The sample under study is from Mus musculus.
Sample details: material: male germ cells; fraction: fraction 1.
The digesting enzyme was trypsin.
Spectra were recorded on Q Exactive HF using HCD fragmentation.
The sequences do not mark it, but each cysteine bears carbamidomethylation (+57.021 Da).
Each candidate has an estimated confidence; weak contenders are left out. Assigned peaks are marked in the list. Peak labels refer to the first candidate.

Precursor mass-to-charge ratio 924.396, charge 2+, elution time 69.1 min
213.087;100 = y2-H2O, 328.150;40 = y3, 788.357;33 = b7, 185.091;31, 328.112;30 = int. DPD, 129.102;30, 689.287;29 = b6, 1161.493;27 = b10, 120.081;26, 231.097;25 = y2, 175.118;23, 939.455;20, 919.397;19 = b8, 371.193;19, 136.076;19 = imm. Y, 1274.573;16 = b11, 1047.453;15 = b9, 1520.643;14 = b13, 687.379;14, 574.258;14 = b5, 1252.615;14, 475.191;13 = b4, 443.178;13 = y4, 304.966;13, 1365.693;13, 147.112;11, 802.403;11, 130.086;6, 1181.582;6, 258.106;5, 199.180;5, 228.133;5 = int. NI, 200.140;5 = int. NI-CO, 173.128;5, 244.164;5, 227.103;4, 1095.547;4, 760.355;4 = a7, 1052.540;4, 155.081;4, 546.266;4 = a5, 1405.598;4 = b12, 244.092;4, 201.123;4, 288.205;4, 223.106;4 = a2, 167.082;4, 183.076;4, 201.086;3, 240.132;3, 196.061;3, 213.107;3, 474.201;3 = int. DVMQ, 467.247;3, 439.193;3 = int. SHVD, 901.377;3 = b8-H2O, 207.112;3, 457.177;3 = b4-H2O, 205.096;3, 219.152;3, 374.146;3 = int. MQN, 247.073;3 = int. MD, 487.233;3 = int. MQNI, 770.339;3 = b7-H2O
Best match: SYSHVDVMQNIMDPDP, 99%
Formula: C78H118N20O28S2
Theoretical neutral mass: 1846.7866 Da
Explained intensity: 59%
Bond coverage: 11 of 15
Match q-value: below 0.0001
Protein's organism: Mus musculus
Observed mass: 1846.777 Da
Residues the ladder does not order: S1-H4, D15-P16